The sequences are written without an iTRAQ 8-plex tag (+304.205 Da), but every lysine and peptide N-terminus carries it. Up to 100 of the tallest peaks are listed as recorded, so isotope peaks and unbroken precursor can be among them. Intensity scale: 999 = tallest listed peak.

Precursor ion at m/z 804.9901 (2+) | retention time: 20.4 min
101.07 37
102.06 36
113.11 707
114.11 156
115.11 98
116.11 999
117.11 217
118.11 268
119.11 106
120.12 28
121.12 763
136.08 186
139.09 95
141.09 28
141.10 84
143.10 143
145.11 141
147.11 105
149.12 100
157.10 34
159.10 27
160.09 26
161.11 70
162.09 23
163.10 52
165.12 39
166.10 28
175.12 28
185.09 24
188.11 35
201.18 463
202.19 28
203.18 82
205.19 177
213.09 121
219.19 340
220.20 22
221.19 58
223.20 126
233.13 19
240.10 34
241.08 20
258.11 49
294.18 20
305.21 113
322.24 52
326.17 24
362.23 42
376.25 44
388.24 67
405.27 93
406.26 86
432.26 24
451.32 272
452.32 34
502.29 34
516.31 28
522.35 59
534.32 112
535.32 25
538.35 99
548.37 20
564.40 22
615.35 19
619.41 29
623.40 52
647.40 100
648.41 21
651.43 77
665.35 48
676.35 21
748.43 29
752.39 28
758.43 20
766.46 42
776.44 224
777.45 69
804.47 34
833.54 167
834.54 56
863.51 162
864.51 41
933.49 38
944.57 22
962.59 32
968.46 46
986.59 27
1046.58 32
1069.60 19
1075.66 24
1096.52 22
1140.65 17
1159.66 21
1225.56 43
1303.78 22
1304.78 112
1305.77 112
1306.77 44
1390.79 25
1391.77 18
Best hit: TQLEPLTAK
Confidence: 99%
Mods: only the fixed ones
Share of listed intensity explained: 53%
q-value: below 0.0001
Protein: Type-4 ice-structuring protein LS-12-like (A0A3Q1GK09)
Organism: Acanthochromis polyacanthus
Neutral mass: 1607.966 Da
Labelled peaks: reporter = 116.11; reporter = 121.12; reporter = 113.11; y1 = 451.32; reporter = 118.11; b4 = 776.44; reporter = 117.11; y5 = 833.54; reporter = 114.11; intact tag = 305.21; b2 = 534.32; reporter = 119.11; b3 = 647.40; reporter = 115.11; b1 = 406.26; b4 13C = 777.45; y2 = 522.35; y5 13C = 834.54; y3 = 623.40; immonium Q = 101.07; immonium E = 102.06; y1 13C = 452.32; y6 = 962.59; a3 = 619.41; reporter = 120.12; b2-H2O = 516.31; b6 = 986.59; b2 13C = 535.32; y7 = 1075.66; y6-H2O = 944.57; b3 13C = 648.41; b4-H2O = 758.43; b8-H2O = 1140.65
Likely also present: AGQDSVAILK/2 at m/z 805.49, with y2 = 564.40; b4 = 676.35; b7 = 933.49; b8 = 1046.58; b9 = 1159.66

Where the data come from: This one is from Acanthochromis polyacanthus. Sample conditions: material: whole brain; time: juvenile, 5 weeks old; extract: protein, tryptic peptides, SCX fractionated; mixed channels: control and elevated CO2 (short-term, long-term, inter-generational) for sensitive and tolerant parental phenotypes. Enzyme used for proteolysis: trypsin. Acquisition was done on Q Exactive HF.